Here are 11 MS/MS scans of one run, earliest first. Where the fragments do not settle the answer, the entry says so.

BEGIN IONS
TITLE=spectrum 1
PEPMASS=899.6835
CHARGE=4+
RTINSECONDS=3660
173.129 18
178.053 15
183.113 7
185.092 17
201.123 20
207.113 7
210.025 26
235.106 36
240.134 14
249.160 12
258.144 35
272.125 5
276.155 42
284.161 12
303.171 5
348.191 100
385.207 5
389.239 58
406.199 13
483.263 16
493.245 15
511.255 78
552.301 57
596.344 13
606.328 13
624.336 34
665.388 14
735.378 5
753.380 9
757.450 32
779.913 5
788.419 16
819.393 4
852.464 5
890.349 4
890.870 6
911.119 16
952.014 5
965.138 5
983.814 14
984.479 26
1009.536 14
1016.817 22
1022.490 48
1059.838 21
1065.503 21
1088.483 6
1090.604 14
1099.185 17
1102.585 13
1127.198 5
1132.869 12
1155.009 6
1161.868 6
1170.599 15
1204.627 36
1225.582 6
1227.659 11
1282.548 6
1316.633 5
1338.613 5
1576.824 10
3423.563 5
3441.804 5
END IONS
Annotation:
- y2, 276.16
- y3, 389.24
- y7, 757.45
- y10, 1090.60
- y11, 1227.66
- y14²⁺, 788.42
- y15²⁺, 852.46
- y17²⁺, 952.01
- y20²⁺, 1170.60
- y25³⁺, 983.81
- b2, 201.12
- y2-H2O, 258.14
- y14-NH3²⁺, 779.91
- b2-H2O, 183.11
- b3-H2O, 284.16
- b4-H2O, 385.21
- a2, 173.13
Assignment: ISTTEN[Deamidated]GYTC[Carbamidomethyl]QHWNAQKPHNHGYIPSALLEK 40% / ISTTENGYTC[Carbamidomethyl]QHWNAQKPHNHGYIPSALLEK selected as M+1 30% / ISTTENGYTC[Carbamidomethyl]QHWN[Deamidated]AQKPHNHGYIPSALLEK 15%

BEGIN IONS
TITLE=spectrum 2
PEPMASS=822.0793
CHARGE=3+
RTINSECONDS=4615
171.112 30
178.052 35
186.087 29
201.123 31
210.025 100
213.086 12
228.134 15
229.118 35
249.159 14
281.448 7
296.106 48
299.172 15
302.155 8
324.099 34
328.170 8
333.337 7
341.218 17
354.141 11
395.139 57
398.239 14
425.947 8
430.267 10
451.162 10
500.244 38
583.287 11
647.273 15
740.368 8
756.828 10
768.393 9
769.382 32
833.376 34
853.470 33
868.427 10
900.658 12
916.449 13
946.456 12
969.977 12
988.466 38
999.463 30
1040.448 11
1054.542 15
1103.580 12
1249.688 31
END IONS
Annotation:
- y4, 500.24
- y5, 647.27
- y7, 833.38
- y8, 946.46
- b2, 171.11
- b3, 299.17
- y7-CH4SO, 769.38
- y10-CH4SO, 1054.54
- b11-NH3²⁺, 583.29
Assignment: AVQNLDDIKNAYTALSVM[Oxidation]HSEK selected as M+1 85%
Chemical formula: C105H171N29O37S | Stretches of unproven order: A1-V2, N4-A14, S16-V17, H19-K22

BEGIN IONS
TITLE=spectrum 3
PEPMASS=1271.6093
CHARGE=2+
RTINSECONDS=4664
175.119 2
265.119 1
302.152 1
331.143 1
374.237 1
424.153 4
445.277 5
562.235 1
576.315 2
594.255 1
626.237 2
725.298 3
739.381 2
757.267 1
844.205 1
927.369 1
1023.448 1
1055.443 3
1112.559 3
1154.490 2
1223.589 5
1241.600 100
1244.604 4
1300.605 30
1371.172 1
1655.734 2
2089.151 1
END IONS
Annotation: none made
Assignment: no reliable match

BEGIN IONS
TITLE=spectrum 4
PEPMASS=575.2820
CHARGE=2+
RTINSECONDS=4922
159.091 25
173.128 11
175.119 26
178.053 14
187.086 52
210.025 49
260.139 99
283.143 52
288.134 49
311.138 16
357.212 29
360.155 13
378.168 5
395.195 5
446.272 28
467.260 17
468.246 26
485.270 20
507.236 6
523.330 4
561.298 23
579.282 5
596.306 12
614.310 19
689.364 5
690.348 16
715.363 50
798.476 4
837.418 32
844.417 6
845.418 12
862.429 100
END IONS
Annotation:
- y3, 357.21
- y4, 485.27
- y5, 614.31
- y6, 715.36
- y7, 862.43
- b2, 288.13
- y4-H2O, 467.26
- y4-NH3, 468.25
- y5-H2O, 596.31
- y7-H2O, 844.42
- a2, 260.14
- int(FTE-H2O), 360.16
- int(FTE), 378.17
- imm W, 159.09
Assignment: TWFTEQLD[Dehydrated]K 85%
Chemical formula: C54H76N12O16 | Stretches of unproven order: T1-W2, L7-K9

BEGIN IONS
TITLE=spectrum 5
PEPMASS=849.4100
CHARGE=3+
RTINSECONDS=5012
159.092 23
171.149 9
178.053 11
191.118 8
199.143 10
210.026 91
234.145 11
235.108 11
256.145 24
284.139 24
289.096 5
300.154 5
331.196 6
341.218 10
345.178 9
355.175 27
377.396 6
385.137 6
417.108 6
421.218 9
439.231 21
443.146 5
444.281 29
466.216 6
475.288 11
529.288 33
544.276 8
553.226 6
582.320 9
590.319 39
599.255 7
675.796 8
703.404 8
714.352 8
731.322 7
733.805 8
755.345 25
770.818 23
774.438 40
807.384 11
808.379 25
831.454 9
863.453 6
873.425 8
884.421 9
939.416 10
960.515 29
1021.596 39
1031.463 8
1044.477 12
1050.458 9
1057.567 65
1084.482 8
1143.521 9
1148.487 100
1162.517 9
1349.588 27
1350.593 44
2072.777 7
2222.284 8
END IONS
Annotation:
- y2, 234.15
- y4, 475.29
- y5, 590.32
- y6, 703.40
- y7, 774.44
- y8, 960.52
- y9, 1057.57
- y9²⁺, 529.29
- b4, 439.23
- b6, 714.35
- b9, 1044.48
- y3-NH3, 345.18
- b4-H2O, 421.22
- b10-NH3, 1084.48
- int(AID), 300.15
- int(PWA), 355.18
- imm W, 159.09
Assignment: HTTVFQNTDGNSGEPWAIDLQSK selected as M+1 85%
Chemical formula: C110H165N31O39 | Stretches of unproven order: H1-V4, F5-Q6, N7-D9, G10-E14, L20-Q21, S22-K23

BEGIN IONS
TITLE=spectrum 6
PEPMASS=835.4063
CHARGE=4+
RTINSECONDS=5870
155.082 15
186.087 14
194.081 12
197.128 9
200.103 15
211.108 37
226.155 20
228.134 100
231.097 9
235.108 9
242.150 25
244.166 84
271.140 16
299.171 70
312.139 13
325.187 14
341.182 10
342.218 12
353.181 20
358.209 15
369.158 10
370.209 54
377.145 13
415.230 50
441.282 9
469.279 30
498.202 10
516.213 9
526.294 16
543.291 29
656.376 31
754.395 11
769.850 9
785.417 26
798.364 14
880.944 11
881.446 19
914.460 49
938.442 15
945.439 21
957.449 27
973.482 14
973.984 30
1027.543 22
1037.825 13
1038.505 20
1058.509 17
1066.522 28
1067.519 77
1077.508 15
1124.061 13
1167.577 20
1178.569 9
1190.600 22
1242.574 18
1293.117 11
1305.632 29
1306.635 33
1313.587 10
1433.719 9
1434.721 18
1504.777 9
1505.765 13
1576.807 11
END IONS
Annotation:
- y2, 244.17
- y3, 358.21
- y4, 415.23
- y5, 543.29
- y6, 656.38
- y7, 785.42
- y8, 914.46
- y9, 1027.54
- y10, 1190.60
- y11, 1305.63
- y12, 1433.72
- y13, 1504.78
- y16²⁺, 880.94
- y18²⁺, 973.48
- y23²⁺, 1242.57
- y24²⁺, 1293.12
- y26³⁺, 938.44
- y27³⁺, 957.45
- y30³⁺, 1037.83
- b2, 228.13
- b3, 299.17
- b4, 370.21
- b5, 469.28
- b6, 526.29
- b8, 754.40
- y2-H2O, 226.16
- y3-NH3, 341.18
- b2-NH3, 211.11
- b4-NH3, 353.18
- a5, 441.28
- int(GP), 155.08
- int(GQ), 186.09
- int(QA), 200.10
- int(LQ), 242.15
- int(QAA), 271.14
- int(AVGP), 325.19
- y16²⁺ M+1, 881.45
- y18²⁺ M+1, 973.98
- y11 M+1, 1306.64
Assignment: VQAAVGPMTESLGQGQGQAAKDYIEELQGNPK, carrying an aluminium ion in place of three protons (+23.958 Da) at an undetermined site 90%

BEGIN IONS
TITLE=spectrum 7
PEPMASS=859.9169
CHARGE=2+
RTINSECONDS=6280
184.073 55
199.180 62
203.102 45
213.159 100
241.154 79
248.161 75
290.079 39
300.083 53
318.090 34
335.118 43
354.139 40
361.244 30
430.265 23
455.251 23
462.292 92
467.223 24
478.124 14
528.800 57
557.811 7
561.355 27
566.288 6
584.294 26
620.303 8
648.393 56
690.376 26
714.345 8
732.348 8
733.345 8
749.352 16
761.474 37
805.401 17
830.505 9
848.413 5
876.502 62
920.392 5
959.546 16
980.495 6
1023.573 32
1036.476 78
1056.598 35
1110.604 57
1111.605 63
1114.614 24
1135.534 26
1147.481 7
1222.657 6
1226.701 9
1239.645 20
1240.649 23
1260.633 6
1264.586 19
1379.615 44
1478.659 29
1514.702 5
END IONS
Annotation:
- y6, 690.38
- y7, 805.40
- y9, 1036.48
- y10, 1135.53
- y11, 1264.59
- y12, 1379.62
- y13, 1478.66
- b2, 241.15
- b4, 455.25
- b5, 584.29
- b5-H2O, 566.29
- a2, 213.16
Assignment: [Delta:H(2)C(2)]-TLVDEVC[Carbamidomethyl]ADESVLSR 70%

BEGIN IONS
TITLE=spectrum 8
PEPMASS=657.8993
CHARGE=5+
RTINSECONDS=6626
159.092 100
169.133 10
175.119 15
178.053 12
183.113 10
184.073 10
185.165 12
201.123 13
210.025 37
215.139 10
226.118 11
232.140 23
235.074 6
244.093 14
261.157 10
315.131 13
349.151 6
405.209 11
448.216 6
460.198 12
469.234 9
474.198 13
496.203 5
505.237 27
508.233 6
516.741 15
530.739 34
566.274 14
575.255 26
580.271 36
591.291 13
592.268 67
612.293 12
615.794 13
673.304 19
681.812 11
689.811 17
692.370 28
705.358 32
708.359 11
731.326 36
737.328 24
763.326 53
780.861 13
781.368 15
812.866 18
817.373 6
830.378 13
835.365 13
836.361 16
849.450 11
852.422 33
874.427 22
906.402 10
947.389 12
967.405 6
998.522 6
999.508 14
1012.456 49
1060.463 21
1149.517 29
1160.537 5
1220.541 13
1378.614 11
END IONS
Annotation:
- y1, 175.12
- y2, 232.14
- y4, 448.22
- y5, 505.24
- y6, 592.27
- y7, 705.36
- y8, 852.42
- y9, 1012.46
- y10, 1149.52
- y10²⁺, 575.26
- y11, 1220.54
- y13, 1378.61
- y13²⁺, 689.81
- y14²⁺, 763.33
- y15²⁺, 812.87
- b8, 947.39
- b8²⁺, 474.20
- b9, 1060.46
- b9²⁺, 530.74
- b10²⁺, 580.27
- b11²⁺, 615.79
- b12²⁺, 673.30
- b13²⁺, 737.33
- b14²⁺, 830.38
- y14-CH4SO²⁺, 731.33
- y15-CH4SO²⁺, 780.86
- y21-NH3²⁺, 1160.54
- b4-H2O, 508.23
- int(LS-H2O), 183.11
- int(LS), 201.12
- int(M[Oxidation]S), 235.07
- int(DQ), 244.09
- int(FL), 261.16
- int(ADQ), 315.13
- imm W, 159.09
- y15-CH4SO²⁺ M+1, 781.37
Assignment: MKHEC[Carbamidomethyl]GGFLVADQWVM[Oxidation]SAAHC[Carbamidomethyl]FLSGSEGR selected as M+2 99%
Chemical formula: C140H211N41O43S4 | Stretches of unproven order: M1-F8, S17-A18, S26-E27

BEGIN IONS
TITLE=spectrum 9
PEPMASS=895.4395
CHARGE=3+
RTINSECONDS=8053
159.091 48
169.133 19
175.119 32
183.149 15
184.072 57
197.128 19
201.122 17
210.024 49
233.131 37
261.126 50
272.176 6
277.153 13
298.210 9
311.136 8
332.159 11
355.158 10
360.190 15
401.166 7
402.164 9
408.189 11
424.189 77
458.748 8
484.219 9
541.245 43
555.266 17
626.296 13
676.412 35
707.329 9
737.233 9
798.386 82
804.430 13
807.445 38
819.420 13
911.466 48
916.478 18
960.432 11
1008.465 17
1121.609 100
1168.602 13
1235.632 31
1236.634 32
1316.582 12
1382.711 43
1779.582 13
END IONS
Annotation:
- y1, 175.12
- y4, 555.27
- y5, 626.30
- y7, 798.39
- y8, 911.47
- y10, 1121.61
- y11, 1235.63
- y12, 1382.71
- b2, 261.13
- b3, 424.19
- b2-CH4SO, 197.13
- b3-CH4SO, 360.19
- a2, 233.13
- int(IS), 201.12
- int(LY), 277.15
- int(YF), 311.14
- imm W, 159.09
- y11 M+1, 1236.63
Assignment: M[Oxidation]LYFWISDEVFNPLITAAHQDR selected as M+2 90%
Chemical formula: C124H180N30O35S | Stretches of unproven order: M1-L2, F4-V10, P13-L14, T16-A17, H19-D21

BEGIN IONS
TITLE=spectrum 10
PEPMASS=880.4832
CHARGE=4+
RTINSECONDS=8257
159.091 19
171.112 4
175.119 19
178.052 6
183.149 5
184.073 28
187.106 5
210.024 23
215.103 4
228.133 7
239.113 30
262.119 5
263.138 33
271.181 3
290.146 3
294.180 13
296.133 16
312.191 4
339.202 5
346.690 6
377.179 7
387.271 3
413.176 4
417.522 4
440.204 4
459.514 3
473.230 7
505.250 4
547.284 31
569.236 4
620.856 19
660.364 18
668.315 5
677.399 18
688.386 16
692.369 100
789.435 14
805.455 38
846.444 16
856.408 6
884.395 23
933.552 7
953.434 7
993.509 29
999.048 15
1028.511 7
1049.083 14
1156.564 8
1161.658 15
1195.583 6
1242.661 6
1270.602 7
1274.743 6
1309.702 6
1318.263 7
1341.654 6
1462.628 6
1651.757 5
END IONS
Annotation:
- y1, 175.12
- y6, 692.37
- y6²⁺, 346.69
- y7, 805.46
- y8, 933.55
- y10, 1161.66
- y11, 1274.74
- y16²⁺, 999.05
- b2, 239.11
- b3, 296.13
- b6, 668.32
- b8, 884.40
- b11, 1195.58
- int(GI), 171.11
- int(VS), 187.11
- int(NF), 262.12
- int(PLT-H2O), 294.18
- int(PLT), 312.19
- imm W, 159.09
Assignment: THGIC[Carbamidomethyl]VSEPLTLIVWKNFFLDLKLPYSAVR selected as M+2 85% / THGIC[Carbamidomethyl]VSEPLTLIVWKN[Deamidated]FFLDLKLPYSAVR selected as M+1 5%
Either deamidation, or the instrument picked a heavier isotope.
Chemical formula: C166H258N40O42S | Stretches of unproven order: T1-H2, I4-V6, S7-E8, P9-T11, L12-V14, W15-F19, D21-L22, P25-V29

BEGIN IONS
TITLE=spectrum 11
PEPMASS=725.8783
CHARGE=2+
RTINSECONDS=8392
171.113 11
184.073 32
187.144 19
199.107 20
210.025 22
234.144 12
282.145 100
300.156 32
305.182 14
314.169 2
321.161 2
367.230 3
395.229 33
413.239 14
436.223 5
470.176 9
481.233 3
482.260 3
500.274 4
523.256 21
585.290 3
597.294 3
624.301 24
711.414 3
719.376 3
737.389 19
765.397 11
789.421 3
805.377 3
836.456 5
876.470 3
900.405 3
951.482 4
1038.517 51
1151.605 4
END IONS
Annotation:
- y2, 234.14
- y3, 305.18
- y4, 436.22
- y5, 523.26
- y6, 624.30
- y7, 737.39
- y8, 836.46
- y9, 951.48
- y10, 1038.52
- y11, 1151.61
- b2, 199.11
- b3, 300.16
- b4, 413.24
- b5, 500.27
- y7-H2O, 719.38
- b3-H2O, 282.15
- b4-H2O, 395.23
- b5-H2O, 482.26
- b6-H2O, 597.29
- a2, 171.11
Assignment: [Formyl]-AVTISDVITSMASK 85%
Chemical formula: C61H107N15O23S | Stretches of unproven order: A1-V2, S13-K14

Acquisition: Material from Salmo salar was analysed. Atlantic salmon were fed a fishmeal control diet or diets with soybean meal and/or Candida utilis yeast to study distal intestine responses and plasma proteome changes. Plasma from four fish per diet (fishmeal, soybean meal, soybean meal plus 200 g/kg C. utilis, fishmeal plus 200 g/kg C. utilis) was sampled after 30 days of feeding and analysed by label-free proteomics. The peptides come from proteins digested with trypsin. Spectra from Q Exactive.